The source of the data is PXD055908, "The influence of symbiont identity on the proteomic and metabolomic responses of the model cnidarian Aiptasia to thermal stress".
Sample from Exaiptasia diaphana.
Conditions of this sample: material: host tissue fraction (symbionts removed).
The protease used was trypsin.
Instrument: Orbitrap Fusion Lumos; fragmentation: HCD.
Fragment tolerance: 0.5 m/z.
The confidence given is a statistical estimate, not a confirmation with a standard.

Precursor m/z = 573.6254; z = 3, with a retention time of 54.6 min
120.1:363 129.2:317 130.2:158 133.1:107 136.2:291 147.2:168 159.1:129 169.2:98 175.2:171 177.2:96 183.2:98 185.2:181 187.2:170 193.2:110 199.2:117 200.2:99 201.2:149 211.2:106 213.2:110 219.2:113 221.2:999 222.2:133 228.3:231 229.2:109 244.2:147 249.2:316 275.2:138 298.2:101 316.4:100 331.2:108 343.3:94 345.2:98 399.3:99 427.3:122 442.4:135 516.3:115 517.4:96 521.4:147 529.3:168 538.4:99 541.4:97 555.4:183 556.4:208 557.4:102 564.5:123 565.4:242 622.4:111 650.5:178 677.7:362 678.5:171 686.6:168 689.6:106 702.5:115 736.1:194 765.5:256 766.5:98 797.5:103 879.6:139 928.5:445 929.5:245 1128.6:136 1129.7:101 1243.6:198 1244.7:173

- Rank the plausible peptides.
  #1 TFVQDSIYDEFVKK - 0.99

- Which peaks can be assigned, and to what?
  imm(F) (120.1), y1-18 (129.2), imm(Y) (136.2), y1 (147.2), a2 (221.2), b2 (249.2), y2 (275.2), y4 (521.4), y10^2 (622.4), y5 (650.5), y11^2 (686.6), y12^2 (736.1), y6 (765.5), y6+i (766.5), y7 (928.5), y7+i (929.5), y9 (1128.6), y9+i (1129.7), y10 (1243.6), y10+i (1244.7)